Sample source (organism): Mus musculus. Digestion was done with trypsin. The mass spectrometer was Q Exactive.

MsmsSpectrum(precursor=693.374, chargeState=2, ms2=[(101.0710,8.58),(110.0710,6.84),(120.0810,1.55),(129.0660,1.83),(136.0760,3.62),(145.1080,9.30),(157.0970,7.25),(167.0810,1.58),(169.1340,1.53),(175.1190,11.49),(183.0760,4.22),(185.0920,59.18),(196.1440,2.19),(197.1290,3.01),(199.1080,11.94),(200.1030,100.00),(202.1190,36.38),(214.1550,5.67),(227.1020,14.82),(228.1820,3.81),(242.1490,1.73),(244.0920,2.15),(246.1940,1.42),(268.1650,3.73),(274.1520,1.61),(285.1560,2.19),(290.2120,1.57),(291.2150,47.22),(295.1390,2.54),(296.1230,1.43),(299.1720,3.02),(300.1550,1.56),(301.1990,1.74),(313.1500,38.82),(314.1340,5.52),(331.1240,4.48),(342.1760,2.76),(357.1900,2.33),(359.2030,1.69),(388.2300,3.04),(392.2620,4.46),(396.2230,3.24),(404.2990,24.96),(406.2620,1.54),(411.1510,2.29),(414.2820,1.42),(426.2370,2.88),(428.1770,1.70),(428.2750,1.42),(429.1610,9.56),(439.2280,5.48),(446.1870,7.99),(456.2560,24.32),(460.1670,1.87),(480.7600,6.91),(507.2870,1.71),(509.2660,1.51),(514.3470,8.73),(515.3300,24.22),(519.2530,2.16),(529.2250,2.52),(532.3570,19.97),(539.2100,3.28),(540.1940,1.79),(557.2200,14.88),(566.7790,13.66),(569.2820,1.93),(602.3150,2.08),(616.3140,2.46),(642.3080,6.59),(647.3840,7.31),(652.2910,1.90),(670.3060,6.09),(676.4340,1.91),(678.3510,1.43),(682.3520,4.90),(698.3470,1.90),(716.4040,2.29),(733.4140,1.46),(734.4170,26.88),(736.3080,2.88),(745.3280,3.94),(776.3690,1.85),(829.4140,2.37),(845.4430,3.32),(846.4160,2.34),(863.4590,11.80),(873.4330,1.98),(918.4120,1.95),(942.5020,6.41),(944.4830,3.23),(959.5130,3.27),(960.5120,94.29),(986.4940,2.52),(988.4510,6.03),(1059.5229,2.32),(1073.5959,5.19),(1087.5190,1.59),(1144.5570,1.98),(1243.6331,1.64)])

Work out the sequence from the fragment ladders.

Precursor (2+) at m/z 693.374: neutral mass 1384.733 Da.

y ions in order from the C-terminus, measured from water plus a proton (19.018):
y1 291.2150: +272.1972 = K(+144.10)
y2 404.2990: +113.0840 = L/I
y3 532.3570: +128.0580 = Q
y4 647.3840: +115.0270 = D
y5 734.4170: +87.0330 = S
y6 863.4590: +129.0420 = E
y7 960.5120: +97.0530 = P
y8 1073.5959: +113.0839 = L/I
Going from the last y ion to the whole peptide (MH+): 312.14 = a stretch that the mass alone does not identify

In the b series, reading runs from the N-terminus and begins at a proton (1.007):
b2 185.0920: +184.0847 = a mass that would fit P + S
b3 313.1500: +128.0580 = Q
b4 426.2370: +113.0870 = L/I

So far the sequence reads (184.0847 Da)QLPESDQLK(itraq4), with masses in place of the unread parts. I and L are not distinguished.

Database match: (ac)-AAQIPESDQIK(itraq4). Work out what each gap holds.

Gap 184.0847 -> (ac)-AA (184.085)
Whole peptide: calculated 1384.732 Da, measured 1384.733.

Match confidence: 99%
Peaks accounted for: 291.2150 = y1 +K(itraq4) | 404.2990 = y2 +I | 532.3570 = y3 +Q | 647.3840 = y4 +D | 734.4170 = y5 +S | 863.4590 = y6 +E | 960.5120 = y7 +P | 480.7600 = y7^2+ | 1073.5959 = y8 +I | 185.0920 = b2 +(ac)-AA | 313.1500 = b3 +Q | 426.2370 = b4 +I | 514.3470 = y3-H2O | 515.3300 = y3-NH3 | 716.4040 = y5-H2O | 359.2030 = y5-NH3^2+ | 845.4430 = y6-H2O | 942.5020 = y7-H2O | 167.0810 = b2-H2O | 295.1390 = b3-H2O | 296.1230 = b3-NH3 | 157.0970 = a2 | 285.1560 = a3 | 199.1080 = internal-PE-CO | 200.1030 = internal-AQ | 214.1550 = internal-QI-CO | 227.1020 = internal-PE | 242.1490 = internal-QI | 244.0920 = internal-DQ | 314.1340 = internal-PES | 331.1240 = internal-SDQ | 429.1610 = internal-PESD | 460.1670 = internal-ESDQ | 557.2200 = internal-PESDQ | 670.3060 = internal-PESDQI | 101.0710 = immonium Q | 145.1080 = tag ion